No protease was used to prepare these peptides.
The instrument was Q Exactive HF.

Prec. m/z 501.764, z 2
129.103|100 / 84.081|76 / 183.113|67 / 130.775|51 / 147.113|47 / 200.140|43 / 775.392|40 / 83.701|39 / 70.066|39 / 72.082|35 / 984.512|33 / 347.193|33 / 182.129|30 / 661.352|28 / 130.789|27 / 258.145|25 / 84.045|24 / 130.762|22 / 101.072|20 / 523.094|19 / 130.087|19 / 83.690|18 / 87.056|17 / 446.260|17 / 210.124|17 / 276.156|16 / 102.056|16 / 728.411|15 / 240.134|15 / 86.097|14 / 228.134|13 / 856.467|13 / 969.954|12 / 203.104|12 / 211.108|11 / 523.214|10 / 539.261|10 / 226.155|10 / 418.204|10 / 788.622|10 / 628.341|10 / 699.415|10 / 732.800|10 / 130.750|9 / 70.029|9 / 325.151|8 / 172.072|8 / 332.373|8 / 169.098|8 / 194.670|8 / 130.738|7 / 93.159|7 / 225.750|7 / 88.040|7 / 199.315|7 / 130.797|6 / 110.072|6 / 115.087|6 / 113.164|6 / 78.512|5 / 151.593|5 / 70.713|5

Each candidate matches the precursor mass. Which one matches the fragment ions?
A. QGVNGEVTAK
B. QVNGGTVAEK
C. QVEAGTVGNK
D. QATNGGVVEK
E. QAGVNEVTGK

Candidate B. b and y ion matches: 1 for A, 7 for B, 3 for C, 2 for D and 1 for E.

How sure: 99%
Interpreted peaks:
| m/z | ion |
|---|---|
| 147.113 | y(1) |
| 276.156 | y(2) |
| 347.193 | y(3) |
| 446.260 | y(4) |
| 661.352 | y(7) |
| 775.392 | y(8) |
| 228.134 | b(2) |
| 129.103 | y(1)-H2O |
| 130.087 | y(1)-NH3 |
| 258.145 | y(2)-H2O |
| 210.124 | b(2)-H2O |
| 211.108 | b(2)-NH3 |
| 325.151 | b(3)-NH3 |
| 539.261 | b(6)-H2O |
| 101.072 | a(1) |
| 200.140 | a(2) |
| 72.082 | imm(V) |
| 84.045 | imm(E-H2O) |
| 84.081 | imm(K-NH3) |
| 87.056 | imm(N) |
| 102.056 | imm(E) |